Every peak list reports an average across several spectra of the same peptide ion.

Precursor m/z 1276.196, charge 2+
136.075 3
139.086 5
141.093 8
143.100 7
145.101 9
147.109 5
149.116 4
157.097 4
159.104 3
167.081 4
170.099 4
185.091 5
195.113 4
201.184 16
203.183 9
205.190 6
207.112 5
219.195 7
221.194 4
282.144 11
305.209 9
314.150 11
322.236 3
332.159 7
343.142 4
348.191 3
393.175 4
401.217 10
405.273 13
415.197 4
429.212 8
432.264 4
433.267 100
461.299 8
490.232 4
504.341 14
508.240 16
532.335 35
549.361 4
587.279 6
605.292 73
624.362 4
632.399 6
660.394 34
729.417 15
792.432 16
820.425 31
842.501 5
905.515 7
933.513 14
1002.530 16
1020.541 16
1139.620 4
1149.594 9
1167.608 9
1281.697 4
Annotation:
* 433.267 = b1
* 605.292 = y6
* 532.335 = b2
* 660.394 = b3
* 820.425 = b4
* 792.432 = a4
* 1002.530 = b6-H2O
* 508.240 = y5
* 1020.541 = b6
* 933.513 = b5
* 504.341 = a2
* 405.273 = a1
* 314.150 = int PSF-H2O
* 282.144 = int PPS
* 1149.594 = b7-H2O
* 305.209 = tag ion
* 1167.608 = b7
* 429.212 = int PPSF
* 905.515 = a5
* 332.159 = int PSF
* 632.399 = a3
* 587.279 = y6-H2O
* 185.091 = int PS
* 393.175 = y4-H2O
* 195.113 = int PP
* 1139.620 = a7
* 490.232 = y5-H2O
* 167.081 = int PS-H2O
* 157.097 = int PS-CO
* 136.075 = Y immonium
* 348.191 = int ISF
Match: (itraq8)-QVQC(cam)ISFIAYK(itraq8)PPSFTG
Estimated confidence: confident, 99%
Modified residues: an iTRAQ 8-plex tag on the N-terminus, carbamidomethylation on C4 and an iTRAQ 8-plex tag on K11; Elemental formula: C104[13C]14H183N27[15N]2O31S; Calculated mass: 2550.3766 Da; Explained intensity: 76%; From protein: Ribulose bisphosphate carboxylase small subunit 1A, chloroplastic (RBCS-1A, P10795); Protein positions: 164-180; Taxon: Arabidopsis thaliana

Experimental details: Taxonomy: Arabidopsis thaliana. Fragmentation technique: HCD.